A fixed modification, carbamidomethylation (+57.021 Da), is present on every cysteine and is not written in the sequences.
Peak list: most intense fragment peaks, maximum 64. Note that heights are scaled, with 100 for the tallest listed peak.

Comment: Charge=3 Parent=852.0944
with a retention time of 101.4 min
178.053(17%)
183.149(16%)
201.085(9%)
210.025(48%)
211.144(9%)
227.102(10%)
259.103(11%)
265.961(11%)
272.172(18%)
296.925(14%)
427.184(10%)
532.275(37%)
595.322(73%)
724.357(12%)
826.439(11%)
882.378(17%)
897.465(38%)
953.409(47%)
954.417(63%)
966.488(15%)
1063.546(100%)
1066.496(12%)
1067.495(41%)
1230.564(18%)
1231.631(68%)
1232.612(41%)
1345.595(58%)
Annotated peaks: 183.149 is internal PL-CO | 201.085 is b2 | 211.144 is internal PL | 227.102 is internal PE | 272.172 is y2 | 427.184 is internal PEAE | 532.275 is y9 2+ | 595.322 is y5 | 724.357 is y6 | 826.439 is b8 | 897.465 is b9 | 966.488 is y8 | 1063.546 is y9 | 1231.631 is y11
Peptide candidates:
* EALLAAEQAPEAEPAPLEEPPEPR | 90%
Modified residues: none
Elemental formula: C112H176N28O40
Calculated mass: 2553.2599 Da
Precursor error: +0.6 ppm
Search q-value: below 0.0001
From protein: HTH cro/C1-type domain-containing protein (PA3056, Q9HZF2)
Observed mass: 2553.261 Da
Order not shown by the fragments: E1-A2, L3-Q8, P10-E13, P14-A15, L17-E18, P20-E22, P23-R24

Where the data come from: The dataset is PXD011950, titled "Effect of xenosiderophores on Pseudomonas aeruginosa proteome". organism=Pseudomonas aeruginosa PAO1. Conditions of this sample: strain: PAO1; material: cell lysate; medium: iron-starvation medium. Cleavage enzyme: trypsin. Which instrument? Q Exactive.